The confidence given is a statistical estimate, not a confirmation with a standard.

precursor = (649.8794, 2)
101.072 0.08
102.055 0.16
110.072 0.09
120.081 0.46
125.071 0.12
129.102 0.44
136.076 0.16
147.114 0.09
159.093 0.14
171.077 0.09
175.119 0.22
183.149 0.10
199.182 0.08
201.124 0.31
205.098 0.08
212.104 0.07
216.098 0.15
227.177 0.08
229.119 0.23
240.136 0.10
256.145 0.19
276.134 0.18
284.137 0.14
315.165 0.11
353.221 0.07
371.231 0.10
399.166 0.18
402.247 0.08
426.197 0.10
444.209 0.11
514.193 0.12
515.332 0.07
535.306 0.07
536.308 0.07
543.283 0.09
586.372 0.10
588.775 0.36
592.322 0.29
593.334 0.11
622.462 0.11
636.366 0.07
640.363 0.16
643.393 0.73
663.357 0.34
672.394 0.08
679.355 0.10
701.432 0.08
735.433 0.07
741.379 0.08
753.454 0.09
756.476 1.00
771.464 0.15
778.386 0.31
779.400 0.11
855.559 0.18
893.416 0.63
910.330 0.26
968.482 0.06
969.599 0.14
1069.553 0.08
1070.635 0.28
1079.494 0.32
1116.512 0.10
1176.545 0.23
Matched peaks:
y1: 175.12
y3: 402.25
y4: 515.33
y5: 586.37
y6: 643.39
y7: 756.48
y10: 1070.64
b2: 229.12
b4: 444.21
b5: 543.28
b4-18: 426.20
a2: 201.12
internal TNV: 315.17
imm(E): 102.06
Ranked matches:
1. VETNVLGAIINR (prob. 0.99)
Mods: none | Formula: C56H99N17O18 | Precursor error: +6.8 ppm | Bond coverage: 8 of 11 | Organism: Methanococcus maripaludis | Order taken from the database: V1-E2, T3-N4, I10-N11

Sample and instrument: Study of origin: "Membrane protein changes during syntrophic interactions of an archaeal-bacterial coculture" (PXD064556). Species in the dataset: Nitratidesulfovibrio vulgaris str. Hildenborough and Methanococcus maripaludis S2. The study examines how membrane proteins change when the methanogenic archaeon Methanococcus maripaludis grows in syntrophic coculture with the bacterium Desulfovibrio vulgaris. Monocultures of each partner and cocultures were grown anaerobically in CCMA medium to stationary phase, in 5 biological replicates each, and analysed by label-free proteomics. Digestion of the proteins employed trypsin. Data were collected with HCD fragmentation on Orbitrap Exploris 480.